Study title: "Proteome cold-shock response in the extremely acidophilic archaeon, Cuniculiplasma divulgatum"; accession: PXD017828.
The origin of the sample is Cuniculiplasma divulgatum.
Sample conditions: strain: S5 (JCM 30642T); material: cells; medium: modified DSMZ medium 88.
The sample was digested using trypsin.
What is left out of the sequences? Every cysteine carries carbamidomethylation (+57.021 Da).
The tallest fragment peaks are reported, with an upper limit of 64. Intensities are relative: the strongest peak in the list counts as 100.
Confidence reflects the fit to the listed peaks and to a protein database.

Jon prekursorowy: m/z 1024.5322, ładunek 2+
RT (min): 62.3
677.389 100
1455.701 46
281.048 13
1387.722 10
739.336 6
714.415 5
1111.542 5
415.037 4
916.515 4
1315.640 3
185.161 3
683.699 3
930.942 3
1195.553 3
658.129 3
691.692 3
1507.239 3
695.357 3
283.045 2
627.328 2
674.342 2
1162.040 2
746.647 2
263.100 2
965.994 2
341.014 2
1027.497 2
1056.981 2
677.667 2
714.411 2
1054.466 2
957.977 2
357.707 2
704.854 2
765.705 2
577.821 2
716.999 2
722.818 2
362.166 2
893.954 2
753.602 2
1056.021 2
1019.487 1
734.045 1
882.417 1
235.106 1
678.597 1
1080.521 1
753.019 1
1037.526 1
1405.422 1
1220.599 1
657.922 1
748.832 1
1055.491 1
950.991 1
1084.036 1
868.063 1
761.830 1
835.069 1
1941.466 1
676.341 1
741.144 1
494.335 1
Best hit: VAVDTGNGAAYLTTPELLSR
Match probability: 60%
Measured neutral mass: 2047.050 Da
Annotated peaks: 714.415: y(6) | 916.515: y(8) | 965.994: y(19)-H2O²⁺ | 1019.487: b(11)